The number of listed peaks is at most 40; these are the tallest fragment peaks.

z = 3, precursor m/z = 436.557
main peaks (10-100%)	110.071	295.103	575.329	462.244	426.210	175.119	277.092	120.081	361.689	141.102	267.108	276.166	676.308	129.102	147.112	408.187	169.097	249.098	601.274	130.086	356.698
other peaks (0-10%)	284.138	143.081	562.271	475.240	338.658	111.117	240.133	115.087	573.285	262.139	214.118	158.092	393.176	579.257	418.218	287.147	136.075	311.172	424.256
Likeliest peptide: PAAALAHPWMDK, 0.99
Calculated mass: 1306.6492 Da
Backbone bonds with an ion: 9 of 11
Precursor neutral mass: 1306.649 Da
Stretches of unproven order: P1-A2, A6-H7
Fragment assignments: y1 (147.112); y2 (262.139); y3 (393.176); y4 (579.257); y5 (676.308); y5++ (338.658); b2 (169.097); b3 (240.133); b4 (311.172); b5 (424.256); y1-H2O (129.102); y1-NH3 (130.086); a2 (141.102); AAA internal (214.118); immonium H (110.071)

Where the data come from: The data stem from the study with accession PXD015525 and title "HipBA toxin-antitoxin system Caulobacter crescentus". Derived from Caulobacter vibrioides NA1000. Sample conditions: strain: NA1000; material: cells; genotype: wild type; time: exponential phase; medium: PYE; extract: SCX fraction, IMAC phosphopeptide enrichment. Cleaved with trypsin. Run on Q Exactive, fragmented with HCD.